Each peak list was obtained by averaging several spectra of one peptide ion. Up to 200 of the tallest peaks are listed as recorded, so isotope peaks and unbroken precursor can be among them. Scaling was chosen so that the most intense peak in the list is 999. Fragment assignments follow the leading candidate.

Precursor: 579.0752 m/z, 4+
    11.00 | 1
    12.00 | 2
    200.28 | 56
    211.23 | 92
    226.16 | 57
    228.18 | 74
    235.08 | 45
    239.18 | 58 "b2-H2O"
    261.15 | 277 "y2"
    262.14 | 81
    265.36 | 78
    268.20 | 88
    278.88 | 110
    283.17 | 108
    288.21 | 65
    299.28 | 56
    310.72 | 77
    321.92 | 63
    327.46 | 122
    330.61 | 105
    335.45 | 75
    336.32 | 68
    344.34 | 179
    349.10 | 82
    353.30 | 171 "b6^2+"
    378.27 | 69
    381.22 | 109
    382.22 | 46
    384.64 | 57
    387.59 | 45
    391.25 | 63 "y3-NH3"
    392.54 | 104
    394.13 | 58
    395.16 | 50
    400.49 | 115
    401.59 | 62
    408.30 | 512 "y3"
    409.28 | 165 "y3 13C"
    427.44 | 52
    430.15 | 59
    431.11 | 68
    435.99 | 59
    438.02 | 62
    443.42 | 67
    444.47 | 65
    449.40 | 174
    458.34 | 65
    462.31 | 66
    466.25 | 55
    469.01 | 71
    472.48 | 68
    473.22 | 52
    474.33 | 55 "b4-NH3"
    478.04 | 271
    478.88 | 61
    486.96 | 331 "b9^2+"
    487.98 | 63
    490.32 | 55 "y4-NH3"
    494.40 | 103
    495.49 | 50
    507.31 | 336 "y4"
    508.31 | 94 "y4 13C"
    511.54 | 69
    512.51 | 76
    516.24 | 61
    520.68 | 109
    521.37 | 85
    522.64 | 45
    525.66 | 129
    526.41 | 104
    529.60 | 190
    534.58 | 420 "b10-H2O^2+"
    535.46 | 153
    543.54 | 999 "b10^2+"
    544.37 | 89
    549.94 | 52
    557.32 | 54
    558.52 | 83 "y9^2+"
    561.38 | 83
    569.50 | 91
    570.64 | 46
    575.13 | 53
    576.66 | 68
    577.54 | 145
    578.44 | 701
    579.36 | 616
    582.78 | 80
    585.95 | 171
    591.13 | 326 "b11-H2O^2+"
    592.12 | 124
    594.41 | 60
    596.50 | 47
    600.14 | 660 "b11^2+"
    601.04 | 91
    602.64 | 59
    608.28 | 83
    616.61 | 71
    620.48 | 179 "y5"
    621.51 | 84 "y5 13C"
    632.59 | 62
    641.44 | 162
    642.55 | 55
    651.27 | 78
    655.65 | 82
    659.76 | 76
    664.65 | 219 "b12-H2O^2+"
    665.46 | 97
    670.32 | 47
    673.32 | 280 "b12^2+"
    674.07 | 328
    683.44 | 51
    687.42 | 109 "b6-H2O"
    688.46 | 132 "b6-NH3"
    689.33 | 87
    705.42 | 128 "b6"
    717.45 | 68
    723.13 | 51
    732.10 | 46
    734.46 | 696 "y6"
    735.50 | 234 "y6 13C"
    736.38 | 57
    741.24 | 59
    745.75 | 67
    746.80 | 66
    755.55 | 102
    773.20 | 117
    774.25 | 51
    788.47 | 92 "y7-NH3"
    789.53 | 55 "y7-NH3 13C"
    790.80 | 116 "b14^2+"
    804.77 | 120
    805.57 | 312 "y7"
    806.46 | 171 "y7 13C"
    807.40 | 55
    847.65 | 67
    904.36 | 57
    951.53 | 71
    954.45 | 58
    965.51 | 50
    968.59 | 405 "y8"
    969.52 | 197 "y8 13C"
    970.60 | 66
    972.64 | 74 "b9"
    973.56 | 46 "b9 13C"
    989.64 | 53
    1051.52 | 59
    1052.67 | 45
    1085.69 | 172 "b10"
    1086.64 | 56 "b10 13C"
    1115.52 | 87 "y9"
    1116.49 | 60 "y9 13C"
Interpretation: QKHPTIPIGLLM[Oxidation]YANLVFNK (99%)
PTMs: oxidation on M12
Chemical formula: C108H173N27O27S
Share of listed intensity explained: 45%
Backbone bonds with an ion: 11 of 19
Species: Escherichia coli
Order taken from the database: Q1-I6, P7-G9, N19-K20

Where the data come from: Organism: Escherichia coli. Which fragmentation method? HCD. Expect fragment mass errors of up to 0.5 m/z.